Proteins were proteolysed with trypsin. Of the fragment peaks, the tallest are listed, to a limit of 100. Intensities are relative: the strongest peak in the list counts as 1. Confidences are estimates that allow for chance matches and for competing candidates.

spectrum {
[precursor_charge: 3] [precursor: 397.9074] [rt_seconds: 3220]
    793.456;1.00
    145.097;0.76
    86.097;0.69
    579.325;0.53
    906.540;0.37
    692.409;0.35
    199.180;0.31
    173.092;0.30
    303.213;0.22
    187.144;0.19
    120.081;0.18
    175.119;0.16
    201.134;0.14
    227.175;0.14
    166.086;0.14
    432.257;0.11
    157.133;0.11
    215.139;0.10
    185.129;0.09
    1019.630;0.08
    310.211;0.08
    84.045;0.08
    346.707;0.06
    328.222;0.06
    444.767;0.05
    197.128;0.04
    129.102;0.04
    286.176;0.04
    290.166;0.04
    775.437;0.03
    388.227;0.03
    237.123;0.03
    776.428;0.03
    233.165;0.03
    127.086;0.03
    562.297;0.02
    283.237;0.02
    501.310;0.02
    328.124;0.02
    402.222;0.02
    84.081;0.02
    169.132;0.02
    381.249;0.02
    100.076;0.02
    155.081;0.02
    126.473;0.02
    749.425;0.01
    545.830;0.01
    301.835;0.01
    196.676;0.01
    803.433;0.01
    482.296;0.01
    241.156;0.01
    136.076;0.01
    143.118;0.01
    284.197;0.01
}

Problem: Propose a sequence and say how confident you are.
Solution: TALLTLFEKR
Probability correct: 99%
Alternatives: none

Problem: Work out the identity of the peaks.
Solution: [(84.045, "imm. E-H2O"), (84.081, "imm. K-NH3"), (86.097, "imm. L/I"), (120.081, "imm. F"), (145.097, "a2"), (155.081, "b2-H2O"), (157.133, "AL-CO internal"), (173.092, "b2"), (175.119, "y1"), (185.129, "AL internal"), (187.144, "LT-CO internal"), (197.128, "LT-H2O internal"), (199.180, "LL-CO internal"), (215.139, "LT internal"), (227.175, "LL internal"), (286.176, "b3"), (290.166, "y4++"), (303.213, "y2"), (310.211, "LLT-H2O internal"), (328.222, "LLT internal"), (346.707, "y5++"), (381.249, "b4-H2O"), (388.227, "y6-H2O++"), (432.257, "y3"), (444.767, "y7-H2O++"), (482.296, "b5-H2O"), (501.310, "y8-H2O++"), (545.830, "y9++"), (562.297, "y4-NH3"), (579.325, "y4"), (692.409, "y5"), (776.428, "y6-NH3"), (793.456, "y6"), (906.540, "y7"), (1019.630, "y8")]

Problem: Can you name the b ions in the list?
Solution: b2 and b3.

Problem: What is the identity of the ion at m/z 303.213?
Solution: The signal at m/z 303.213 is annotated y2: the last 2 residues (KR), charge 1+.